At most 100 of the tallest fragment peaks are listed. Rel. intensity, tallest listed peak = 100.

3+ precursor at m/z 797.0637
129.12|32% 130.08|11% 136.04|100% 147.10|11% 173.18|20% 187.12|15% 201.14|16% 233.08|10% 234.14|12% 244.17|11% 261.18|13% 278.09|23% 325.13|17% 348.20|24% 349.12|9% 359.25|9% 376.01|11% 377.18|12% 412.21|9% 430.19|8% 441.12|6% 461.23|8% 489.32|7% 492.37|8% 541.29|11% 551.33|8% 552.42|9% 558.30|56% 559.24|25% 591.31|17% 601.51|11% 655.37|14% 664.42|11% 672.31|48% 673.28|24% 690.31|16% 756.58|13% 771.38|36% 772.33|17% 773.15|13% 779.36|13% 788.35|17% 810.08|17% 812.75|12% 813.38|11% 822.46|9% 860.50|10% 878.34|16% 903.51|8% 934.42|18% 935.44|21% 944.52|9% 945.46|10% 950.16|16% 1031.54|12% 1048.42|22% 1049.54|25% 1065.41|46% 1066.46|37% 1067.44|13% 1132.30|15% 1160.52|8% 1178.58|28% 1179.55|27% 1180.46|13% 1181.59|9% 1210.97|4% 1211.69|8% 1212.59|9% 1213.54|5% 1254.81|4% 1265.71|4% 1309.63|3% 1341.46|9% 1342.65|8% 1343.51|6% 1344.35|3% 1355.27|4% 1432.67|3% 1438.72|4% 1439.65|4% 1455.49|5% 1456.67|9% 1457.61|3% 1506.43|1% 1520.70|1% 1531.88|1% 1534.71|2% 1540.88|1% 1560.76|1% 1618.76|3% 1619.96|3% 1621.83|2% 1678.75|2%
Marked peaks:
* 147.10 = y1 +K
* 234.14 = y2 +S
* 348.20 = y3 +N
* 461.23 = y4 +L
* 558.30 = y5 +P
* 672.31 = y6 +N
* 771.38 = y7 +V
* 934.42 = y8 +Y
* 1211.69 = y10 +YN
* 591.31 = b5
* 690.31 = b6 +V
* 1065.41 = b9 +MED
* 1178.58 = b10 +L
* 1341.46 = b11 +Y
* 1455.49 = b12 +N
* 1618.76 = b13 +Y
* 810.08 = b13(2+)
* 129.12 = y1-H2O
* 541.29 = y5-NH3
* 655.37 = y6-NH3
* 1031.54 = y9-NH3
* 1160.52 = b10-H2O
* 1048.42 = y9 or b9-NH3
* 136.04 = immonium Y
* 559.24 = y5 isotope
* 772.33 = y7 isotope
* 1066.46 = b9 isotope
* 1342.65 = b11 isotope
Sequence: KIFSDVMEDLYNYVNPLNSK [secure]
Molecular formula: C108H165N25O34S | Precursor error: +0.9 ppm | Explained intensity: 51% | Taxon: Xenopus laevis | Observed mass: 2388.169 Da

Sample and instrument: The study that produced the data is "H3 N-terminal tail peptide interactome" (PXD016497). The sample derives from Xenopus laevis. Experimental condition: material: egg extract; extract: biotinylated H3.3 N-terminal tail peptide pull-down, streptavidin beads. Proteins were proteolysed with trypsin. Which instrument and fragmentation? Orbitrap Fusion and HCD. The fragment scans are low resolution (about ±0.5 m/z).